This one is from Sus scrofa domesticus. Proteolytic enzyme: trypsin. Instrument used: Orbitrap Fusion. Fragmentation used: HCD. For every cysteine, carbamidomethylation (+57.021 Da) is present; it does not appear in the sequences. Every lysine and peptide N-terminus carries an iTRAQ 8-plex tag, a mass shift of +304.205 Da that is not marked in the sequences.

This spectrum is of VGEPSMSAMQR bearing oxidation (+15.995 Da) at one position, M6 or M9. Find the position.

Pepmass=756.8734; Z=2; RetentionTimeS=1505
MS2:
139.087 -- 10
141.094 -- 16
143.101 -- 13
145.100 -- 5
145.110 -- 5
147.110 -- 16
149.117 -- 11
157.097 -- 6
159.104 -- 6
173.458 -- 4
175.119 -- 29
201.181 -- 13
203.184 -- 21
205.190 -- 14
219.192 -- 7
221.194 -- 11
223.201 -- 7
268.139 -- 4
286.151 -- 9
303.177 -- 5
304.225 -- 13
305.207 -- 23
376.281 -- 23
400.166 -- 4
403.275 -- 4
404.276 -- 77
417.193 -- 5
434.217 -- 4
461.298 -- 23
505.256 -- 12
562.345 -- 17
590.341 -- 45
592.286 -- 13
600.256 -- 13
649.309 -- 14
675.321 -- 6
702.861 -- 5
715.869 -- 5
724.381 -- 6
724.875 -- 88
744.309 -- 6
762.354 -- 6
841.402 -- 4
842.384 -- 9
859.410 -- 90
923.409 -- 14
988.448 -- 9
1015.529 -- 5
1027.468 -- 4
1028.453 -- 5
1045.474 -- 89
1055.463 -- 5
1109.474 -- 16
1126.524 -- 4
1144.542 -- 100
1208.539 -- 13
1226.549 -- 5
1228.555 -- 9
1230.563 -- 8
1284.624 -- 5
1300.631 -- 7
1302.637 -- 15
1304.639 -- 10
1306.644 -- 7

The modification is assigned to M6: VGEPSM(ox)SAMQR. Placement on M6 fits y3 at 434.217, y4 at 505.256 and y5 at 592.286; placement on M9 does not.

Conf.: 0.99
Peaks accounted for: 175.119 y1, 303.177 y2, 434.217 y3, 505.256 y4, 592.286 y5, 923.409 y8, 1109.474 y10, 404.276 b1, 461.298 b2, 590.341 b3, 286.151 y2-NH3, 417.193 y3-NH3, 675.321 y6-CH4SO, 762.354 y7-CH4SO, 859.410 y8-CH4SO, 988.448 y9-CH4SO, 1045.474 y10-CH4SO, 1015.529 b8-CH4SO, 376.281 a1, 562.345 a3, 724.875 precursor-CH4SO²⁺